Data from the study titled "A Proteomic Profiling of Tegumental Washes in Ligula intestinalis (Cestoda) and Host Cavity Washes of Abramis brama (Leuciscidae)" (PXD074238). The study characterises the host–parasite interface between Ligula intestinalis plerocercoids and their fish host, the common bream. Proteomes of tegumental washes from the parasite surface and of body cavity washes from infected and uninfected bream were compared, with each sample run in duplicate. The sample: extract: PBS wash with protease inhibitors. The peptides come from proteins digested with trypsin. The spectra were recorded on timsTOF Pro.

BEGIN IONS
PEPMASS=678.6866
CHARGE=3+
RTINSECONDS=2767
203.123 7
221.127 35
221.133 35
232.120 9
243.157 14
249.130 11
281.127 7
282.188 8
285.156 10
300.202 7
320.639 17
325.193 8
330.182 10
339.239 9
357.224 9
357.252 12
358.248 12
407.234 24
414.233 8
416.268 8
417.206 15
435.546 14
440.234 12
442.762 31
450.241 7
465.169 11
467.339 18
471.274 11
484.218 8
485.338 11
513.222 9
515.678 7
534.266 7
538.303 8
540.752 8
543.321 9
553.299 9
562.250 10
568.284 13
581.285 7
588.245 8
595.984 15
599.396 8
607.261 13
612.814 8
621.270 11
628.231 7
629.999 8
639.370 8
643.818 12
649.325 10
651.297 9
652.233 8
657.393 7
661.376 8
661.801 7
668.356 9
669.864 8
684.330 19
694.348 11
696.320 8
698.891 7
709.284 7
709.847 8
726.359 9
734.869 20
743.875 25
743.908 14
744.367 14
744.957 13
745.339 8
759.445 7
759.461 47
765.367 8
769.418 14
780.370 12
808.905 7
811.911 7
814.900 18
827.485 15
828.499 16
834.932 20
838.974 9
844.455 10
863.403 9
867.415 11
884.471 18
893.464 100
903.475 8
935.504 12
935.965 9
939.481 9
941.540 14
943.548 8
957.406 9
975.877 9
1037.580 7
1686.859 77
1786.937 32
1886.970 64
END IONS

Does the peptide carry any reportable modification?
No modifications to list.

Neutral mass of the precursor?
(m/z − 1.00728) × 3 = 2033.038 Da.

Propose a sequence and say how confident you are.
FTVSLHTFCNGDLNKPIK
Estimated confidence: very high
Could also be: none

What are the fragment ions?
357.252: y3
485.338: y4
599.396: y5
300.202: y5++
827.485: y7
442.762: y8++
743.875: y13++
1686.859: y15
893.464: y16++
595.984: y16+++
1886.970: y17
661.801: b12++
339.239: y3-H2O
734.869: y13-H2O++
834.932: y15-H2O++
884.471: y16-H2O++
330.182: b3-H2O
417.206: b4-H2O
935.965: b17-NH3++
221.127: a2